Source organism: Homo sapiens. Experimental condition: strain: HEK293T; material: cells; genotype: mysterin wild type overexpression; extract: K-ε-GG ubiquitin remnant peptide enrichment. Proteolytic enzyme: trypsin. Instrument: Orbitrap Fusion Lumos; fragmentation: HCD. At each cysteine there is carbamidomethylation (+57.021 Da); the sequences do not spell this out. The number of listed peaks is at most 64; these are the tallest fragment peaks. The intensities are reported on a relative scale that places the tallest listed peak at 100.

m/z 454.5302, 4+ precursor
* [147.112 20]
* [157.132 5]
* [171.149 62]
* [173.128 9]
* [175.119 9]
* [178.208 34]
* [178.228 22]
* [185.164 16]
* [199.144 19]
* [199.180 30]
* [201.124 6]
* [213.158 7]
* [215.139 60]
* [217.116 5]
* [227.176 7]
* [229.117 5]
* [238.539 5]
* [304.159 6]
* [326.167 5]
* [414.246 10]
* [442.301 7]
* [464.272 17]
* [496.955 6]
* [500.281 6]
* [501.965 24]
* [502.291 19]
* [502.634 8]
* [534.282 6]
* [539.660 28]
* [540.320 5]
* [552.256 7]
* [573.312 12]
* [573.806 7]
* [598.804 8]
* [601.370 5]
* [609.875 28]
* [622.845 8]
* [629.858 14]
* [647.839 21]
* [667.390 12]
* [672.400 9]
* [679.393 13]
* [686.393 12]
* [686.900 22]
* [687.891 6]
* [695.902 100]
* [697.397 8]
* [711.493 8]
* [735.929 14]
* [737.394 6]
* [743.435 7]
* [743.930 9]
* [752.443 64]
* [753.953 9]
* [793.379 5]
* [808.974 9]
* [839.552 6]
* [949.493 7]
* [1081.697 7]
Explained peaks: 147.11 y1 +K; 173.13 y3(2+) +VV; 442.30 y4 +P; 711.49 y6 +LR; 839.55 y7 +Q; 1081.70 y8 +K(+114.04); 609.88 y9(2+) +H; 667.39 y10(2+) +D; 695.90 y11(2+) +G; 464.27 y11(3+); 752.44 y12(2+) +L; 501.97 y12(3+); 808.97 y13(2+) +L; 539.66 y13(3+); 199.14 b2 +VV; 735.93 b12(2+); 601.37 y9-NH3(2+); 686.90 y11-H2O(2+); 743.44 y12-H2O(2+); 743.93 y12-NH3(2+); 171.15 a2; 199.18 internal LL-CO; 227.18 internal LL; 552.26 internal GDHK(+114.04)
Sequence: VVLLGDHK(+114.04)QLRPVVK
Confidence in the match: 99%
Elemental formula: C82H143N25O21 | Calculated monoisotopic mass: 1814.0890 Da | Matched intensity: 57% | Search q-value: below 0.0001 | Measured neutral mass: 1814.092 Da | Stretches of unproven order: L10-R11